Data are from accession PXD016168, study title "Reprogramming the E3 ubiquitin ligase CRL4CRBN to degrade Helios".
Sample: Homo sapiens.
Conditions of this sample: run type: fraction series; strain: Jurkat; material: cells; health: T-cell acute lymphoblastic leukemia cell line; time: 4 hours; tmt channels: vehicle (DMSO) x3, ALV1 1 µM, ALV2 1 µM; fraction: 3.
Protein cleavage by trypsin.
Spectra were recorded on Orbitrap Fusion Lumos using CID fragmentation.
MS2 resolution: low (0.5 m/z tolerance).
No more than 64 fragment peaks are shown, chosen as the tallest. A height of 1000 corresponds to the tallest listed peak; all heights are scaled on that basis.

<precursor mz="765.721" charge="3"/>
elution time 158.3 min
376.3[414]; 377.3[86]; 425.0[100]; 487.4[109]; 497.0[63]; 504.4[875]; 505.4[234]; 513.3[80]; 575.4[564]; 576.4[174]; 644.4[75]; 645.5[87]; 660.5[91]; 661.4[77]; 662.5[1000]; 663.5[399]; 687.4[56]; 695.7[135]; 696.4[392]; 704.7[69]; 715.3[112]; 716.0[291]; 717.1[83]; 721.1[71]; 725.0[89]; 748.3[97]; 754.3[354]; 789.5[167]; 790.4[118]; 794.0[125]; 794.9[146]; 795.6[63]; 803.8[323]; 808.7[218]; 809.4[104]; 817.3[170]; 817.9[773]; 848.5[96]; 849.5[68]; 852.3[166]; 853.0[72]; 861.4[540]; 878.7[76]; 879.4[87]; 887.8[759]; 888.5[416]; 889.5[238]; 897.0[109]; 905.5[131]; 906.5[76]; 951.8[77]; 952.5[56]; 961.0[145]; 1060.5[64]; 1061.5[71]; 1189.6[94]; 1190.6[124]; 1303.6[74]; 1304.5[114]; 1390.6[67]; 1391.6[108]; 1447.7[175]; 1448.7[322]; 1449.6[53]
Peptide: [TMT6plex]-PWFEVGDENSGWSAQK[TMT6plex]
How sure: 99%
Also possible: none close
PTMs: a TMT 6/10/11-plex tag on the N-terminus and a TMT 6/10/11-plex tag on K16 | Chemical formula: C99[13C]8H153N23[15N]2O31 | Theoretical neutral mass: 2294.1373 Da | Explained intensity: 62% | Cleavages seen: 13 of 15
Annotated peaks:
| m/z | ion |
|---|---|
| 376.3 | y1 |
| 504.4 | y2 |
| 575.4 | y3 |
| 662.5 | y4 |
| 848.5 | y5 |
| 425.0 | y5++ |
| 905.5 | y6 |
| 497.0 | y7++ |
| 704.7 | y11++ |
| 754.3 | y12++ |
| 513.3 | b2 |
| 660.5 | b3 |
| 789.5 | b4 |
| 888.5 | b5 |
| 1060.5 | b7 |
| 1189.6 | b8 |
| 1303.6 | b9 |
| 1390.6 | b10 |
| 1447.7 | b11 |
| 817.3 | b12++ |
| 861.4 | b13++ |
| 487.4 | y2-NH3 |
| 644.4 | y4-H2O |
| 645.5 | y4-NH3 |
| 715.3 | b11-H2O++ |
| 887.8 | b14-H2O++ |
| 377.3 | y1 isotope |
| 505.4 | y2 isotope |
| 576.4 | y3 isotope |
| 663.5 | y4 isotope |
| 889.5 | b5 isotope |
| 906.5 | y6 isotope |